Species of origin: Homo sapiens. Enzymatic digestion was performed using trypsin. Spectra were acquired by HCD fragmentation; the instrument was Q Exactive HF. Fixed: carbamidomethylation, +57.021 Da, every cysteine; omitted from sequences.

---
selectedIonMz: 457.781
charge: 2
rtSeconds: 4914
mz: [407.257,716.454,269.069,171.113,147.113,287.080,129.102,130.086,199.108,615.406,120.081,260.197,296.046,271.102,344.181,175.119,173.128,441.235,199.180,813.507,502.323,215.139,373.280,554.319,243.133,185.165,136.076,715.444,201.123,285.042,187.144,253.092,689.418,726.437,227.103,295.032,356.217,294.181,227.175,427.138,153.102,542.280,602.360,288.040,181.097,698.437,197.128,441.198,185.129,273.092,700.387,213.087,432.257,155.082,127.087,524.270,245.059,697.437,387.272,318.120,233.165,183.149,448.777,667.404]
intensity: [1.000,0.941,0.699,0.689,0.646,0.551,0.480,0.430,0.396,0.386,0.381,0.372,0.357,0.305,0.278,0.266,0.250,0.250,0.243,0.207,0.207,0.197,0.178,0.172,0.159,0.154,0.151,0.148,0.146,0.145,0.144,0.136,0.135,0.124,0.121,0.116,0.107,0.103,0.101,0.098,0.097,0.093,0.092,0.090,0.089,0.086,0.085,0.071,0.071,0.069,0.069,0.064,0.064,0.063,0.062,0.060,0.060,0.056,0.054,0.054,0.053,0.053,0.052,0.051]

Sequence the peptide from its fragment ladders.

From precursor m/z 457.781 and charge 2+, the neutral mass comes to 913.547 Da.

y ions: C-terminus first, starting mass water plus a proton (19.018):
y1 147.113: +128.095 = K
y2 260.197: +113.084 = L/I
y3 373.280: +113.083 = L/I
y4 502.323: +129.043 = E
y5 615.406: +113.083 = L/I
y6 716.454: +101.048 = T
y7 813.507: +97.053 = P
Going from the last y ion to the whole peptide (MH+): 101.05 = T

b ladder (N-terminus first), start = proton (1.007):
b2 199.108: +198.101 = a gap consistent with P + T
b ion 542.280: +343.172 = a gap of unknown composition
From: last b ion; to: whole peptide (MH+ - H2O); difference: 354.26 = a gap of unknown composition

The sequence assigned to this spectrum is TPTLEILK, and its computed mass is 913.548 Da. Caveat: nothing in these steps tells L from I.

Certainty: 0.99
Matched peaks: 147.113 = y1, 260.197 = y2, 373.280 = y3, 502.323 = y4, 615.406 = y5, 716.454 = y6, 813.507 = y7, 407.257 = y7 2+, 199.108 = b2, 542.280 = b5, 129.102 = y1-H2O, 130.086 = y1-NH3, 698.437 = y6-H2O, 181.097 = b2-H2O, 524.270 = b5-H2O, 171.113 = a2, 448.777 = precursor-H2O 2+, 187.144 = int TL-CO, 197.128 = int TL-H2O, 199.180 = int IL-CO, 215.139 = int TL, 227.175 = int IL, 243.133 = int LE, 344.181 = int TLE, 356.217 = int LEI, 441.235 = int PTLE, 554.319 = int PTLEI, 667.404 = int PTLEIL